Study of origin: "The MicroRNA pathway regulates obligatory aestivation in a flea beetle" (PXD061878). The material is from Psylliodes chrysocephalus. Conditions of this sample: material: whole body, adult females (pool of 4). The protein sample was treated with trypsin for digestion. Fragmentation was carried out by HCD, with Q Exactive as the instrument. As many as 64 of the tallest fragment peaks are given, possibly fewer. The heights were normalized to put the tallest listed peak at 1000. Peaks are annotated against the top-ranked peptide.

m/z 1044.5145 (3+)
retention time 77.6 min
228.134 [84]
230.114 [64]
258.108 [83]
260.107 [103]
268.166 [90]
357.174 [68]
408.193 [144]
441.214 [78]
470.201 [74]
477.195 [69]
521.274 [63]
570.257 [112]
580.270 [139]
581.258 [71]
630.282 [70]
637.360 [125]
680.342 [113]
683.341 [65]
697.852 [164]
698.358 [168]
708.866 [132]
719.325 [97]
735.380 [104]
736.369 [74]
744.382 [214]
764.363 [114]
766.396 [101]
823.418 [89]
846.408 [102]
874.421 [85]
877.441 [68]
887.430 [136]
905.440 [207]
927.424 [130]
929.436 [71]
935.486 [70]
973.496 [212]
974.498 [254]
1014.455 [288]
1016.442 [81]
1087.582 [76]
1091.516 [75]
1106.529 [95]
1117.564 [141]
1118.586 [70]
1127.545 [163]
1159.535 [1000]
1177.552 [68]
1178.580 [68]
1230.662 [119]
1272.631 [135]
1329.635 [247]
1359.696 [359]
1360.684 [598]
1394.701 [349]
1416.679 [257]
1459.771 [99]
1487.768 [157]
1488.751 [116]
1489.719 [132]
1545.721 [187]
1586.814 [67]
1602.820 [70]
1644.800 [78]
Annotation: 441.214 [y3]; 570.257 [y4]; 683.341 [y5]; 846.408 [y6]; 1159.535 [y9]; 580.270 [y9²⁺]; 1272.631 [y10]; 1329.635 [y11]; 1416.679 [y12]; 1545.721 [y13]; 1644.800 [y14]; 1117.564 [b10]; 1230.662 [b11]; 1359.696 [b12]; 680.342 [b12²⁺]; 708.866 [b13²⁺]; 1487.768 [b14]; 744.382 [b14²⁺]; 1586.814 [b15]; 764.363 [y13-H2O²⁺]; 735.380 [b14-H2O²⁺]; 1459.771 [a14]; 228.134 [int LN]; 258.108 [int EGA]; 268.166 [int GLP]; 357.174 [int EGAV]; 477.195 [int PTDY]; 719.325 [int PTDYIE]
Candidate sequences:
1. KPTPAYLNTMIEGAVESGLPTDYIEYMK	99%
PTMs: none; Molecular formula: C141H219N31O45S2; Cleavages seen: 14 of 27; From protein: gamma-glutamylcyclotransferase (PSYICH_LOCUS12149, A0A9P0D6K8); Protein positions: 164-191; Neutral mass: 3130.522 Da; Stretches of unproven order: K1-M10, P20-D22, Y26-K28